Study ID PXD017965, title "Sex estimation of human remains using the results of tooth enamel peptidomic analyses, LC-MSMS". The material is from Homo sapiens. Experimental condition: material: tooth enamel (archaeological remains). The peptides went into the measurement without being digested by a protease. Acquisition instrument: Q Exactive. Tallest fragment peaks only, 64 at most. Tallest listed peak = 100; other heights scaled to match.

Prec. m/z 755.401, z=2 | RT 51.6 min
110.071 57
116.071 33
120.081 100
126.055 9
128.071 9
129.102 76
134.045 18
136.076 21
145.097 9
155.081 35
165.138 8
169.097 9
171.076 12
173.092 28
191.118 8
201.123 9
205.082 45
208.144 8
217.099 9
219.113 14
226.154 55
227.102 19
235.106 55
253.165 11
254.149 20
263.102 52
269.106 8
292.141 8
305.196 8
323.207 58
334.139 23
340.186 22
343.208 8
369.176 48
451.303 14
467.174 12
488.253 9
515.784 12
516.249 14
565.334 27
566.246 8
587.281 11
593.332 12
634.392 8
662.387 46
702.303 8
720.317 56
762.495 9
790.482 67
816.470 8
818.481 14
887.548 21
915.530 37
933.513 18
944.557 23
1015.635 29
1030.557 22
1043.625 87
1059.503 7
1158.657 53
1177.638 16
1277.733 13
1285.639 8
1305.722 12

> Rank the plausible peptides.
KPPKPELPGVDFAD (near certain, 99%)

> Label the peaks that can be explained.
120.081 -> immonium F | 134.045 -> y1 | 155.081 -> PG internal | 191.118 -> FA-28 internal | 205.082 -> y2 | 208.144 -> b2-18 | 219.113 -> FA internal | 226.154 -> b2 | 227.102 -> PE internal | 235.106 -> DF-28 internal | 254.149 -> PGV internal | 263.102 -> DF internal | 305.196 -> b3-18 | 323.207 -> b3 | 334.139 -> y3-18 | 340.186 -> PEL internal | 369.176 -> PGVD internal | 451.303 -> b4 | 467.174 -> y4 | 516.249 -> PGVDF internal | 565.334 -> PKPEL internal | 566.246 -> y5 | 587.281 -> PGVDFA internal | 593.332 -> PELPGV internal | 662.387 -> PPKPEL internal | 702.303 -> y7-18 | 720.317 -> y7 | 790.482 -> b7 | 944.557 -> b9 | 1015.635 -> a10 | 1043.625 -> b10 | 1059.503 -> y10 | 1158.657 -> b11 | 1277.733 -> a12 | 1305.722 -> b12